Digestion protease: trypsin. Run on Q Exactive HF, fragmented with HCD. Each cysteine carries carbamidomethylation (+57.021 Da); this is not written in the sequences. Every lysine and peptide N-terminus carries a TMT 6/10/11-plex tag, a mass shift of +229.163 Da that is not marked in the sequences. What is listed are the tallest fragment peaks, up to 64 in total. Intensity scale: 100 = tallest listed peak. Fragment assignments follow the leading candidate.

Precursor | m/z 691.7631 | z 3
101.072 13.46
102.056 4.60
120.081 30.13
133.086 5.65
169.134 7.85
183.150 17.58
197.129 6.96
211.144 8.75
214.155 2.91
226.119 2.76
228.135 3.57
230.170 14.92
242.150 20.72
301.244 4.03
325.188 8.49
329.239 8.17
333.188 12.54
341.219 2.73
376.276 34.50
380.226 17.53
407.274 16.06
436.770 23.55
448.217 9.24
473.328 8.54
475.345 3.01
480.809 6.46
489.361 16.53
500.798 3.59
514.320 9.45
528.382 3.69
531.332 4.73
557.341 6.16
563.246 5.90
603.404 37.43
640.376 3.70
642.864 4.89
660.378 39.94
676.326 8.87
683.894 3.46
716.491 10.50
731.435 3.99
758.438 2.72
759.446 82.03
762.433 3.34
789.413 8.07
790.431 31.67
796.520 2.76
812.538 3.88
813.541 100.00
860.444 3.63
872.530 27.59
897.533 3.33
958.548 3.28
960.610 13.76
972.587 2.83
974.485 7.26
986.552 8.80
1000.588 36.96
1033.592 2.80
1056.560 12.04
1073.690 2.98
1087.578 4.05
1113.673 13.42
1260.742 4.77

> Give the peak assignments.
376.276 y1, 489.361 y2, 603.404 y3, 716.491 y4, 813.541 y5, 407.274 y5^2, 960.610 y6, 480.809 y6^2, 1073.690 y7, 531.332 b3, 660.378 b4, 759.446 b5, 872.530 b6, 1000.588 b7, 1113.673 b8, 1260.742 b9, 796.520 y5-NH3, 183.150 internal PI-CO, 211.144 internal PI, 214.155 internal LQ-CO, 228.135 internal IN, 242.150 internal LQ, 325.188 internal PIN, 341.219 internal VLQ, 101.072 immonium Q, 102.056 immonium E, 120.081 immonium F, 230.170 whole tag

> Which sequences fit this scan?
STLEVLQLFPINIK 99%